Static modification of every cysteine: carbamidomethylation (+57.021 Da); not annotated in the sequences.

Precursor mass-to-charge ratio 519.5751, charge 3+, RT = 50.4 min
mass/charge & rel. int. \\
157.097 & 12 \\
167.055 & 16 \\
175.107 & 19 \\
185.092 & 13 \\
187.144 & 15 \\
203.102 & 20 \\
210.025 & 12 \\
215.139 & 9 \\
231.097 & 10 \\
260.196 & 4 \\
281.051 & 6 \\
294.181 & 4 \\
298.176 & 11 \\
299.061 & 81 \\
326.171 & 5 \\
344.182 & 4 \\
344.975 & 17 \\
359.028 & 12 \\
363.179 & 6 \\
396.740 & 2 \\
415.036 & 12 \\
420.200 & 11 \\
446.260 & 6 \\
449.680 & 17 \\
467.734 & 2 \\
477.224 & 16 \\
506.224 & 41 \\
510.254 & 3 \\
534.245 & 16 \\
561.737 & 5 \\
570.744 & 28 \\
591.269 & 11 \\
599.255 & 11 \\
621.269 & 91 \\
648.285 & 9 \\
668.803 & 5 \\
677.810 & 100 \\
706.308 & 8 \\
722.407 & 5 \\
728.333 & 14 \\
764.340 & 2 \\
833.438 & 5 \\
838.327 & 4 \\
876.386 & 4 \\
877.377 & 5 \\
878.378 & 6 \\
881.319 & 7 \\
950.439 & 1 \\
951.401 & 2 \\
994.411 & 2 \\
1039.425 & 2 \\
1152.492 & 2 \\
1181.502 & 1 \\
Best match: not identified
Precursor neutral mass: 1555.703 Da

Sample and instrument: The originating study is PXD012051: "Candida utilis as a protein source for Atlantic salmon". Sample source (organism): Salmo salar. The proteins had been digested by trypsin. The measurements were made on Q Exactive.